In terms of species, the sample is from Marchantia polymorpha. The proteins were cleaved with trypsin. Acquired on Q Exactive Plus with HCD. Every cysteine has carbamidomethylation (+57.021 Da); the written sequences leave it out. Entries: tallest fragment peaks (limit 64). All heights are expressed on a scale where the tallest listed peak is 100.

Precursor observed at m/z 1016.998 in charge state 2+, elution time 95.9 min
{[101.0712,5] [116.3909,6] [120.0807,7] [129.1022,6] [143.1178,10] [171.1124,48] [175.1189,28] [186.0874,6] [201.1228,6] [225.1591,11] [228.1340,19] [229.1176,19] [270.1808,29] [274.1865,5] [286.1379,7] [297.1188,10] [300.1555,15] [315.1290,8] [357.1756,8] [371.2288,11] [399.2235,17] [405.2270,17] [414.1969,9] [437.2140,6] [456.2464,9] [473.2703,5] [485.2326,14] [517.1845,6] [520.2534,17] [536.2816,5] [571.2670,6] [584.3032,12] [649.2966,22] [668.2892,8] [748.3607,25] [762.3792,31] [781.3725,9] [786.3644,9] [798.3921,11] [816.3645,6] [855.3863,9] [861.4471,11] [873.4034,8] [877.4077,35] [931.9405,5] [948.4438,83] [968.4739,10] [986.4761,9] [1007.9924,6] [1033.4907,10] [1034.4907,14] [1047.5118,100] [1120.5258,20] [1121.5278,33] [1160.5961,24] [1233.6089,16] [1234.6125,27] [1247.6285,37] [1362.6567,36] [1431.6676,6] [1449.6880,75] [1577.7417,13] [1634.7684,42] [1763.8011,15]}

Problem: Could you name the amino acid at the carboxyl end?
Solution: R, that is, arginine.

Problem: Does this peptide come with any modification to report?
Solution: None.

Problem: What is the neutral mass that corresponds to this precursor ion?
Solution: 2031.981 Da [(m/z − 1.00728) × 2].

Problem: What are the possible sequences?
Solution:
1) VAVEGQSDSIVADIEDMVR	very strong, 99%

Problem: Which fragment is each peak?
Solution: 1047.5118 (y(9)) | 948.4438 (y(8)) | 1449.6880 (y(13)) | 171.1124 (b(2)) | 1634.7684 (y(15)) | 1247.6285 (y(11)) | 1362.6567 (y(12)) | 877.4077 (y(7)) | 762.3792 (y(6)) | 270.1808 (b(3)) | 175.1189 (y(1)) | 1160.5961 (y(10)) | 649.2966 (y(5)) | 229.1176 (internal VE) | 399.2235 (b(4)) | 405.2270 (y(3)) | 520.2534 (y(4)) | 300.1555 (internal AVE) | 1763.8011 (y(16)) | 1577.7417 (y(14)) | 584.3032 (b(6)) | 371.2288 (a(4)) | 968.4739 (b(10)-H2O) | 297.1188 (internal EGQ-H2O) | 143.1178 (a(2)) | 855.3863 (b(9)-H2O) | 414.1969 (internal VEGQ) | 786.3644 (b(8)) | 456.2464 (b(5)) | 986.4761 (b(10)) | 357.1756 (internal AVEG) | 315.1290 (internal EGQ) | 286.1379 (internal VEG) | 201.1228 (internal SI) | 1007.9924 (precursor-H2O++) | 186.0874 (internal GQ) | 1431.6676 (y(13)-H2O) | 931.9405 (y(17)++) | 101.0712 (immonium Q) | 274.1865 (y(2))